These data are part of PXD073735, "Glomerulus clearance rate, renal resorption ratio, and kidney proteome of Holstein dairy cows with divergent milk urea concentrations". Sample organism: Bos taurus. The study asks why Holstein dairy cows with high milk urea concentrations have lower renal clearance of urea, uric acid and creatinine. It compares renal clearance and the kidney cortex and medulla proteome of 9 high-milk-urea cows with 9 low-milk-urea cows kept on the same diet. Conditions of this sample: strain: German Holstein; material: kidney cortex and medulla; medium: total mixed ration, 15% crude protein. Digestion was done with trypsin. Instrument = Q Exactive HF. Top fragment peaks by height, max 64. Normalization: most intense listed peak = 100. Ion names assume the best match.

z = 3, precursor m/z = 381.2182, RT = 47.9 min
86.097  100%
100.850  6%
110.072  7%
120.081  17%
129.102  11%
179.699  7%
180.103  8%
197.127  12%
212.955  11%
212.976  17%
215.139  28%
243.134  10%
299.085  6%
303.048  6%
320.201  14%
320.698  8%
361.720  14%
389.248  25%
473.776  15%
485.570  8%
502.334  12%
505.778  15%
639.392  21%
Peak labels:
- y3 +LTR, 389.248
- y4 +I, 502.334
- y5 +H, 639.392
- y5^2, 320.201
- b2 +LE, 243.134
- y8-H2O^2, 505.778
- a2, 215.139
- immonium L/I, 86.097
- immonium H, 110.072
Interpretation: LELM(+15.99)HILTR
Est. probability: 99%
Modifications: oxidation on M4
Formula: C50H88N14O14S
Cleavages seen: 4 of 8
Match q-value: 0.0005
Protein's organism: Bos taurus
Observed mass: 1140.633 Da
Residues whose order the peaks leave open: L1-E2, L3-M4, L7-R9